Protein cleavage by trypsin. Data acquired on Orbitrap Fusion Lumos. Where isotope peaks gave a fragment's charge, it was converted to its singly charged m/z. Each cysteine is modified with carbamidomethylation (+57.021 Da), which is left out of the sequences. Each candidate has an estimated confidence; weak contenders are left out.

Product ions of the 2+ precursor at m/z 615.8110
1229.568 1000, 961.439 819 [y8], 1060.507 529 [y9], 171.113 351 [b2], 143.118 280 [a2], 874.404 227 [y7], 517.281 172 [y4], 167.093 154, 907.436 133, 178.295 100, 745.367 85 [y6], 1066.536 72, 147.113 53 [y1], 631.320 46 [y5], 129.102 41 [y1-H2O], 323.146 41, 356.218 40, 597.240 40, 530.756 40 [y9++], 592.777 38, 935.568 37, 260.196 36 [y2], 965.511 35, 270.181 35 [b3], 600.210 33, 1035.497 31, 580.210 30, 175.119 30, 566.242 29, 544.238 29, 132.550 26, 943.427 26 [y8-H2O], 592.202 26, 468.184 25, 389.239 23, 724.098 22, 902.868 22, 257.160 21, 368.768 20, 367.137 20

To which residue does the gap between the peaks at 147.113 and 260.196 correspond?
The gap is 113.083, which matches leucine or isoleucine (L/I), residue mass 113.084.

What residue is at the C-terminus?
The residue is lysine (K).

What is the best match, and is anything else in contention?
AVVSENNPCIK [0.99]

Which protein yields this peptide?
Tyrosine-protein kinase ITK/TSK (ITK, Q08881), residues 281 to 291.

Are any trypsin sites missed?
Zero missed sites.